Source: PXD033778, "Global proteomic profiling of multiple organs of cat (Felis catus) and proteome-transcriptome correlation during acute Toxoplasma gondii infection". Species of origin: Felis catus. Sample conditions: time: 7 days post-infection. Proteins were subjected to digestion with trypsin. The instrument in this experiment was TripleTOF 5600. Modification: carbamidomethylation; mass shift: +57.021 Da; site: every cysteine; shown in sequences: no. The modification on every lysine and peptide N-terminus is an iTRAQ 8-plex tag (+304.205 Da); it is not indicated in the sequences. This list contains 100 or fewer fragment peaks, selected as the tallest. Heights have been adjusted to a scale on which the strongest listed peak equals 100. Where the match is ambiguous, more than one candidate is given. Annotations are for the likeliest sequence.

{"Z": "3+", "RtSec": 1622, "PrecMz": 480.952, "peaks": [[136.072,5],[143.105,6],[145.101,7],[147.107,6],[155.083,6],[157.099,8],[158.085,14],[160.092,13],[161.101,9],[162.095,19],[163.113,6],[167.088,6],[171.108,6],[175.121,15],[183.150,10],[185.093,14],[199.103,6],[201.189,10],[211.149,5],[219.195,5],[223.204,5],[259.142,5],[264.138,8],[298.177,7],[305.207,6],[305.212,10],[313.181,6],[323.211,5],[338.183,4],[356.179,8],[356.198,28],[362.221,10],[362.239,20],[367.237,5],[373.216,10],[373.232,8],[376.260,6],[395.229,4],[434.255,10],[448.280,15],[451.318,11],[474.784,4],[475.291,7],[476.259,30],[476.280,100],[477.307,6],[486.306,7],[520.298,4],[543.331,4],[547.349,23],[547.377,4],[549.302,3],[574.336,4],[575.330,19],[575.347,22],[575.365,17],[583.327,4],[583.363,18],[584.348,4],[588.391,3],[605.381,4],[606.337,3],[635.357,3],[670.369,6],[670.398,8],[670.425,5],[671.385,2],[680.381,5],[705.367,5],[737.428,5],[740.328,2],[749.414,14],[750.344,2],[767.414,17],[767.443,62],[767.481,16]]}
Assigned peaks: [(175.121, "y1"), (373.216, "y3"), (486.306, "y4"), (583.363, "y5"), (670.398, "y6"), (767.443, "y7"), (362.239, "b1"), (476.280, "b2"), (575.347, "b3"), (259.142, "y2-NH3"), (356.198, "y3-NH3"), (474.784, "y9-NH3++"), (448.280, "a2"), (547.349, "a3"), (475.291, "p-NH3+++"), (157.099, "internal-PS-CO"), (185.093, "internal-PS"), (298.177, "internal-SPL"), (395.229, "internal-PSPL"), (305.212, "tag ion")]
Call: GNVVPSPLPTR
Conf.: 0.99
Molecular formula: C57[13C]7H109N18[15N]O18
Theoretical neutral mass: 1439.8403 Da
Backbone bonds with an ion: 9 of 10
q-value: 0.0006
Source protein: CSD domain-containing protein (CARHSP1, A0ABI7WNV9)